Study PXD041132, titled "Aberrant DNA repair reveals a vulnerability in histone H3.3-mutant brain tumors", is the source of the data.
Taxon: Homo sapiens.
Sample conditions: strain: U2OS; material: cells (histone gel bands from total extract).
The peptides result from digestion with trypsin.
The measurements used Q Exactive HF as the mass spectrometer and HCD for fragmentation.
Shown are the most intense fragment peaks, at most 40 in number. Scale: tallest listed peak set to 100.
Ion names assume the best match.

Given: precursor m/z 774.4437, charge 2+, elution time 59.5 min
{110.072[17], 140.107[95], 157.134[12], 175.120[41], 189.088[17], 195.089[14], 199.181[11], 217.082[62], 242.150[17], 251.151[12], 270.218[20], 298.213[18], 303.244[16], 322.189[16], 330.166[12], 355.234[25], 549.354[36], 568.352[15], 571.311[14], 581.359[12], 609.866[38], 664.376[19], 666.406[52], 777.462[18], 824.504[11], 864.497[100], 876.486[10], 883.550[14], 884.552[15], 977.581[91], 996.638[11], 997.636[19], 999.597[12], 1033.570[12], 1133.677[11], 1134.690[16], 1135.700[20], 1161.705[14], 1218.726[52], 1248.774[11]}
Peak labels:
175.120	y1
189.088	a2
217.082	b2
242.150	int(GK[Propionyl])
270.218	int(K[Propionyl]L-CO)
298.213	int(K[Propionyl]L)
322.189	y2
330.166	b3
355.234	int(LGK[Propionyl])
549.354	y4
571.311	b5
581.359	y9^2+
609.866	y10^2+
664.376	y5
666.406	y11^2+
777.462	y6
864.497	y7
977.581	y8
1161.705	y9
1218.726	y10
Match: SELGK[Propionyl]LSLDKVFR - 90%
Formula: C70H118N18O21
Error: +0.6 ppm
Cleavages seen: 10 of 12
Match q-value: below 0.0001
Protein match: Stomatin-like protein 2, mitochondrial (STOML2, Q9UJZ1)
Species: Homo sapiens
Observed mass: 1546.873 Da
Residues the ladder does not order: S1-E2, K10-V11